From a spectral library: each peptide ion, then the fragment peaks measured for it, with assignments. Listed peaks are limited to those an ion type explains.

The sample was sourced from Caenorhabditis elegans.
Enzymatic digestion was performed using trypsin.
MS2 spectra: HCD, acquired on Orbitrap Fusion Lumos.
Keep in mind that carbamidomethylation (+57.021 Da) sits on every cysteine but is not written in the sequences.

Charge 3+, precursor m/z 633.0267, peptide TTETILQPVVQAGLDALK
147.11|22.2% (y(1))
169.13|41.3% (int. PV-CO)
185.09|18.4% (b(2)-H2O)
197.13|37.1% (int. PV)
203.10|17.2% (b(2))
228.14|17.0% (int. VQ)
242.15|22.8% (int. LQ)
314.14|20.9% (b(3)-H2O)
331.23|15.3% (y(3))
357.18|17.7% (int. AGLD)
399.23|16.0% (y(8)-H2O++)
415.18|23.4% (b(4)-H2O)
433.19|16.1% (b(4))
446.27|14.6% (y(4))
528.27|58.7% (b(5)-H2O)
546.28|33.1% (b(5))
555.83|17.4% (y(11)++)
616.37|54.2% (y(6))
687.40|71.0% (y(7))
769.41|34.0% (b(7)-H2O)
787.43|28.5% (b(7))
798.44|39.6% (y(8)-NH3)
815.46|40.5% (y(8))
914.53|100.0% (y(9))
1110.65|78.5% (y(11))
Assignment confidence: 0.99

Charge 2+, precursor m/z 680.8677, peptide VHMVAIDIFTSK
110.07|12.3% (imm. H)
120.08|18.9% (imm. F)
129.10|17.0% (y(1)-H2O)
147.11|13.4% (y(1))
209.14|15.3% (a(2))
234.15|18.7% (y(2))
237.14|100.0% (b(2))
300.16|10.7% (int. AID)
335.20|15.6% (y(3))
368.18|56.2% (b(3))
413.24|10.0% (int. AIDI)
482.26|35.7% (y(4))
595.34|18.5% (y(5))
631.34|30.5% (y(11)++)
710.37|21.8% (y(6))
766.40|13.0% (b(7))
879.48|11.5% (b(8))
894.49|33.3% (y(8))
993.57|45.1% (y(9))
1124.61|96.1% (y(10))
Assignment confidence: 0.99

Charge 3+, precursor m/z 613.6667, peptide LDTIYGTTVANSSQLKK
129.10|5.2% (y(1)-H2O)
136.08|6.8% (imm. Y)
147.11|5.7% (y(1))
187.15|32.2% (int. TI-CO)
201.12|26.7% (a(2))
215.14|11.7% (int. TI)
217.08|5.6% (int. DT)
221.09|5.3% (int. YG)
229.12|41.8% (b(2))
275.21|9.6% (y(2))
304.13|4.7% (int. YGT-H2O)
312.16|39.9% (b(3)-H2O)
322.14|6.8% (int. YGT)
330.17|38.6% (b(3))
388.29|5.5% (y(3))
425.24|5.5% (b(4)-H2O)
538.31|9.3% (y(10)++)
588.84|10.9% (y(11)++)
603.39|9.2% (y(5))
608.34|7.2% (y(12)-H2O++)
617.35|36.7% (y(12)++)
689.88|18.8% (y(13)-H2O++)
698.88|90.1% (y(13)++)
755.42|14.0% (y(14)++)
787.44|6.0% (y(7)-NH3)
804.46|46.1% (y(7))
805.95|16.1% (y(15)++)
847.42|6.2% (b(8)-H2O)
854.46|8.2% (y(16)-H2O++)
857.48|4.4% (y(8)-H2O)
858.47|9.8% (y(8)-NH3)
863.46|12.8% (y(16)++)
875.50|100.0% (y(8))
974.57|35.2% (y(9))
1075.62|31.5% (y(10))
1176.66|10.2% (y(11))
1233.69|34.9% (y(12))
1396.75|27.0% (y(13))
Assignment confidence: 0.99